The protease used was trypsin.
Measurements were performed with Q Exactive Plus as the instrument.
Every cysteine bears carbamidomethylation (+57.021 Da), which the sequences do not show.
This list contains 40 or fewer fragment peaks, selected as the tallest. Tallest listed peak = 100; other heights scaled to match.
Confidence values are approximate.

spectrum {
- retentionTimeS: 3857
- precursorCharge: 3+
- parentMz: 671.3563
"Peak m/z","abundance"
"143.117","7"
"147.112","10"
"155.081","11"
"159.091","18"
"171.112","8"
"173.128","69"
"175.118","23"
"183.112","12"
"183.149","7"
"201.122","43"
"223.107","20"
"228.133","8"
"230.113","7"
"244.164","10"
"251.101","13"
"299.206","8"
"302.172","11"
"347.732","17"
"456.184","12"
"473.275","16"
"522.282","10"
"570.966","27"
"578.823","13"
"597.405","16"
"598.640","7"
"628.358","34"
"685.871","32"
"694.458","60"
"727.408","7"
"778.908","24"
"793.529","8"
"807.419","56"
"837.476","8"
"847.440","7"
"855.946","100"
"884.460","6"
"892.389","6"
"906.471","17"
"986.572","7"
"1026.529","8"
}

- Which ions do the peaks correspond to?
  175.118,y(1) +R
522.282,y(9)²⁺
578.823,y(10)²⁺ +L
628.358,y(11)²⁺ +V
685.871,y(12)²⁺ +D
778.908,y(13)²⁺ +W
807.419,y(14)²⁺ +G
855.946,y(15)²⁺ +P
570.966,y(15)³⁺
906.471,y(16)²⁺ +T
201.122,b(2) +SL
302.172,b(3) +T
1026.529,b(10)
847.440,y(15)-NH3²⁺
183.112,b(2)-H2O
173.128,a(2)
143.117,LG-CO internal
155.081,PG internal
171.112,LG internal
456.184,PGWD internal
159.091,imm. W

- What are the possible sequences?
  SLTPGWDVLGLERDVAQR (99%)